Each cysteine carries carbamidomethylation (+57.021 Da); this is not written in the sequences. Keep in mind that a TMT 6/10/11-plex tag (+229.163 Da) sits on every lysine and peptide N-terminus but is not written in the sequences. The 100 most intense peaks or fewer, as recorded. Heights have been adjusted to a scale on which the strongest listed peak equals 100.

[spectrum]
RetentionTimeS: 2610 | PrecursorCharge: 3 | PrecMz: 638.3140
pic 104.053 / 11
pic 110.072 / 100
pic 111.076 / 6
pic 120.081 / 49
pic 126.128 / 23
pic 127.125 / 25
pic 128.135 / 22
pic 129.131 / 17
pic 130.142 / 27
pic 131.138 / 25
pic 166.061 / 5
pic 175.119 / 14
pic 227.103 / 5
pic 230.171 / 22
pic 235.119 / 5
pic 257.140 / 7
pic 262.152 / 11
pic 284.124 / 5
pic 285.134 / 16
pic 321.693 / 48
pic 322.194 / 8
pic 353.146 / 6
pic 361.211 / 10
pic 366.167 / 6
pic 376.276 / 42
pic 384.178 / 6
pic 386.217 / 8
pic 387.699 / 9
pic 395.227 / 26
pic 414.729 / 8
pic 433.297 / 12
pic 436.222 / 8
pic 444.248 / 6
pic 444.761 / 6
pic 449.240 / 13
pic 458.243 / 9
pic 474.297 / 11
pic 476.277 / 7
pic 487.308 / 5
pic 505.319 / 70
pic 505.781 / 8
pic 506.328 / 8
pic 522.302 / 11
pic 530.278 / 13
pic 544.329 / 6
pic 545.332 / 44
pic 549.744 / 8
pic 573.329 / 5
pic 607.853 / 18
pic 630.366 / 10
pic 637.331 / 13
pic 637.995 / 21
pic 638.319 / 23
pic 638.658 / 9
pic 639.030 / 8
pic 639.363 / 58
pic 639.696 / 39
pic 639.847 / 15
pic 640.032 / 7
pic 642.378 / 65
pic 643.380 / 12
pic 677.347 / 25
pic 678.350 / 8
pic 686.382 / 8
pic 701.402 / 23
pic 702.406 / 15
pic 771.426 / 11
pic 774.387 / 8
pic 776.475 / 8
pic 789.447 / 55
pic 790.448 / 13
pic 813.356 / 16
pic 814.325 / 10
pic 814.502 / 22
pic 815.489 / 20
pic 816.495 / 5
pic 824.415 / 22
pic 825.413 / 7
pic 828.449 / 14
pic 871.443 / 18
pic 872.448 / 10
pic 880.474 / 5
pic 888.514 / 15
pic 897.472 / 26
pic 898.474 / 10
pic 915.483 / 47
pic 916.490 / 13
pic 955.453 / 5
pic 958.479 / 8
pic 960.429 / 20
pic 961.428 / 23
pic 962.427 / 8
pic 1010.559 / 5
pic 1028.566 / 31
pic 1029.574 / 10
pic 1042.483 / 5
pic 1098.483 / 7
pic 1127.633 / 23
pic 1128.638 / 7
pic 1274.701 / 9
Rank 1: NGEFFMSPHDFVTR
Confidence: 99%
Next best: none
Modified residues: only the fixed ones | Formula: C84[13C]4H126N21[15N]O24S | Precursor mass error: +3.2 ppm | Intensity explained: 29% | Protein's organism: Rattus norvegicus
Ion assignments:
104.053 imm(M)
110.072 imm(H)
111.076 imm(H) isotope
120.081 imm(F)
126.128 tag reporter
127.125 tag reporter
128.135 tag reporter
129.131 tag reporter
130.142 tag reporter
131.138 tag reporter
175.119 y_1
230.171 cleaved tag
387.699 y_6^2+
436.222 y_7^2+
522.302 y_4
530.278 b_3
677.347 b_4
678.350 b_4 isotope
774.387 y_6
824.415 b_5
825.413 b_5 isotope
871.443 y_7
872.448 y_7 isotope
955.453 b_6
958.479 y_8
1042.483 b_7
Further peaks fit a co-eluting peptide: EAISALHFCETFTR (3+), giving b_4 630.366, b_5 701.402, y_6 813.356, y_7 960.429

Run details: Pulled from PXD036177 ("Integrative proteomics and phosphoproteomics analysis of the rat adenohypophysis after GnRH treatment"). The origin of the sample is Rattus norvegicus. Sample conditions: material: adenohypophysis; multiplexed conditions: negative control and GnRH (gonadorelin) treated. The proteins underwent trypsin digestion. The spectra come from Q Exactive HF, and fragmentation was by HCD.